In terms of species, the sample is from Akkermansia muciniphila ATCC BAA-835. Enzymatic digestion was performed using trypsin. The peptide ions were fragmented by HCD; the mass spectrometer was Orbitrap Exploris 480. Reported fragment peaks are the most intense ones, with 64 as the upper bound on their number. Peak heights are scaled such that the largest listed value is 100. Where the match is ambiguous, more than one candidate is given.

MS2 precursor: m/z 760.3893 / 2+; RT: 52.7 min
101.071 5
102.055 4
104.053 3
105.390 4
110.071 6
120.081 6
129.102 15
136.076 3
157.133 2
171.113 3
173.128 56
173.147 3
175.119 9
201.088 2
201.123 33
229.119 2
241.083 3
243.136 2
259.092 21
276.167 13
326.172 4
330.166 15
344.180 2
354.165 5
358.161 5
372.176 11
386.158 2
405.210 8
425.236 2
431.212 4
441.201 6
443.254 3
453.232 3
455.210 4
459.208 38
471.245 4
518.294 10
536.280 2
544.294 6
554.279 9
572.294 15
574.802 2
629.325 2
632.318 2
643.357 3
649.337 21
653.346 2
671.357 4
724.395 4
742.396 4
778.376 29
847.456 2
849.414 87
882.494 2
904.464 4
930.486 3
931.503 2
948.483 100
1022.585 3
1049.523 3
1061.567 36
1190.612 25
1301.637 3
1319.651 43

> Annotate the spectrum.
m/z 948.483: y8
m/z 849.414: y7
m/z 173.128: a2
m/z 1319.651: y11
m/z 459.208: b4
m/z 1061.567: y9
m/z 201.123: b2
m/z 778.376: y6
m/z 1190.612: y10
m/z 649.337: y5
m/z 259.092: int. EE
m/z 330.166: b3
m/z 572.294: b5
m/z 276.167: y2
m/z 372.176: int. EEI
m/z 518.294: y4
m/z 554.279: b5-H2O
m/z 175.119: y1
m/z 405.210: y3
m/z 544.294: a5
m/z 441.201: b4-H2O
m/z 354.165: int. EEI-H2O
m/z 358.161: int. VEE
m/z 326.172: int. LET-H2O
m/z 431.212: a4
m/z 742.396: b7
m/z 102.055: imm E
m/z 471.245: int. VEEI
m/z 671.357: b6
m/z 724.395: b7-H2O
m/z 104.053: imm M
m/z 241.083: int. EE-H2O
m/z 1301.637: y11-H2O
m/z 171.113: int. VA
m/z 653.346: b6-H2O
m/z 344.180: int. LET
m/z 229.119: int. VE
m/z 243.136: int. EI
m/z 201.088: int. AE

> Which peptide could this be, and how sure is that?
TVEEIVAEMLETR
Reliability: 99%

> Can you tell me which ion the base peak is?
mz=948.483; ion=y8; description=the last 8 residues (VAEMLETR), charge 1+

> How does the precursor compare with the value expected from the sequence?
The expected m/z is 760.3873, making the error +2.7 ppm.